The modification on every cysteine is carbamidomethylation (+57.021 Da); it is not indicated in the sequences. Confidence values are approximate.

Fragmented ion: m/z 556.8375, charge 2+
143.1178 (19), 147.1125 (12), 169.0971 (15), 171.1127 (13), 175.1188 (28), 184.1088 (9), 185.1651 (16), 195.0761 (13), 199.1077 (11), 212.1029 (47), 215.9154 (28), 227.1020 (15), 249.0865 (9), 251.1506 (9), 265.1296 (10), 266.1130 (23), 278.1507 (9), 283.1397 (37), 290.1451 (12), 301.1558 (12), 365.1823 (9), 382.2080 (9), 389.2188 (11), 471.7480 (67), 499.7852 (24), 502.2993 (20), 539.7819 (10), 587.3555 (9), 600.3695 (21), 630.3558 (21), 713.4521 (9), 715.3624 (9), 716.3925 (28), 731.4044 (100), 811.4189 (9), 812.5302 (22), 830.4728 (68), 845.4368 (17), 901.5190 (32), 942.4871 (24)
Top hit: NSVVIPDLKK, probability 0.90
Formula: C50H89N13O15
Theoretical neutral mass: 1111.6601 Da
Mass error: +0.3 ppm
Explained intensity: 14%
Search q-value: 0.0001
Protein match: Roundabout guidance receptor 1 (ROBO1, A0AAA9SYD9)
Residues: 737-746
Protein's organism: Bos taurus
Peak assignments: 147.11 (y1+); 600.37 (y5+); 713.45 (y6+); 812.53 (y7+); 301.16 (b3+); 283.14 (b3-H2O+); 382.21 (b4-H2O+)

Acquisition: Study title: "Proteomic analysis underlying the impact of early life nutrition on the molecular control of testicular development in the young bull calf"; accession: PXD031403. Sample origin: Bos taurus. Experimental condition: material: testes parenchyma. The digest was prepared with trypsin. Peptides were fragmented with HCD and the spectra were recorded on Q Exactive.